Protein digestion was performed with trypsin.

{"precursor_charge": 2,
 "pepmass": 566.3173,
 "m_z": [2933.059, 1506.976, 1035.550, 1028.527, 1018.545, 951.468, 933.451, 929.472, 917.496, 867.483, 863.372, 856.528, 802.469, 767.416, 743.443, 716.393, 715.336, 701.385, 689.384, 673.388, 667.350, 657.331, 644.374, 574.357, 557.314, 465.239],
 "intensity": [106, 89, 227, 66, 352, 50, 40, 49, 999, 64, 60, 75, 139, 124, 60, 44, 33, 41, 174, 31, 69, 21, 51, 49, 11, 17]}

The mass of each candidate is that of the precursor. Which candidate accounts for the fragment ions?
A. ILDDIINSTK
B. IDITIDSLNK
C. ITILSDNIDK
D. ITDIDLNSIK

It's D: ITDIDLNSIK.

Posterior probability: 0.99
Fragment ions:
- y(5), 574.357
- y(6), 689.384
- y(7), 802.469
- y(8), 917.496
- y(9), 1018.545
- precursor-H2O++, 557.314